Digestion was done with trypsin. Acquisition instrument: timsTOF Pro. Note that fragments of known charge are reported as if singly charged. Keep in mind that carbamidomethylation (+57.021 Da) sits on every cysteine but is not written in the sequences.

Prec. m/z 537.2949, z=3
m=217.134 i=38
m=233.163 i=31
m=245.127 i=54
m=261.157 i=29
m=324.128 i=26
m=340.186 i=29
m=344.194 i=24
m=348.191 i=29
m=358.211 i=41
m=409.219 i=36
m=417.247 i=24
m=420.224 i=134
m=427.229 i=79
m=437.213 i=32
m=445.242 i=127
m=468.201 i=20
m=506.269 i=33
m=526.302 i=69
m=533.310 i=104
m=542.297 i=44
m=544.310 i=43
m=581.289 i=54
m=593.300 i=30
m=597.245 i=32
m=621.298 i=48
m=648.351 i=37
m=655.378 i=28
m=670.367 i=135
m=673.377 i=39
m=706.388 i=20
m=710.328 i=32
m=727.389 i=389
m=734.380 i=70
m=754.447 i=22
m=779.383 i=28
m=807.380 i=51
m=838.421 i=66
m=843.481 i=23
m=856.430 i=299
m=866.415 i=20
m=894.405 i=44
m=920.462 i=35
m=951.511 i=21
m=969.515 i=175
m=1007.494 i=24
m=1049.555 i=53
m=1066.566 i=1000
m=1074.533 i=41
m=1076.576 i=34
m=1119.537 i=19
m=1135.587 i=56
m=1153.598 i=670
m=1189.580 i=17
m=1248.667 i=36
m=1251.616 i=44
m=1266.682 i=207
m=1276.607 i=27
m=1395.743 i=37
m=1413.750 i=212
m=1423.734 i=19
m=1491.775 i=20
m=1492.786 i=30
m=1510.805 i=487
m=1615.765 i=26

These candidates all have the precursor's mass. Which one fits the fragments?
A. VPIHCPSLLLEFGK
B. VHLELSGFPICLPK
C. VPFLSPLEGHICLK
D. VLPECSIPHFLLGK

Option: C; peptide: VPFLSPLEGHICLK. Match counts for b and y ions: 2 for A, 2 for B, 14 for C and 1 for D.

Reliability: 99%
Peak identities: 1066.566 [y9]; 1153.598 [y10]; 1510.805 [y13]; 727.389 [y6]; 856.430 [y7]; 1413.750 [y12]; 1266.682 [y11]; 969.515 [y8]; 670.367 [y5]; 420.224 [y3]; 445.242 [int. PFLS]; 533.310 [y4]; 526.302 [b5-H2O]; 838.421 [y7-H2O]; 1135.587 [y10-H2O]; 245.127 [int. PF]; 542.297 [int. PFLSP]; 544.310 [b5]; 358.211 [int. PFL]; 217.134 [int. PF-CO]; 1395.743 [y12-H2O]; 1248.667 [y11-H2O]; 437.213 [int. LEGH]; 233.163 [int. FL-CO]; 1492.786 [y13-H2O]; 348.191 [int. FLS]; 261.157 [int. FL]; 340.186 [int. PLE]; 655.378 [int. PFLSPL]; 324.128 [int. EGH]; 344.194 [b3]; 754.447 [b7]; 951.511 [y8-H2O]; 468.201 [int. GHIC]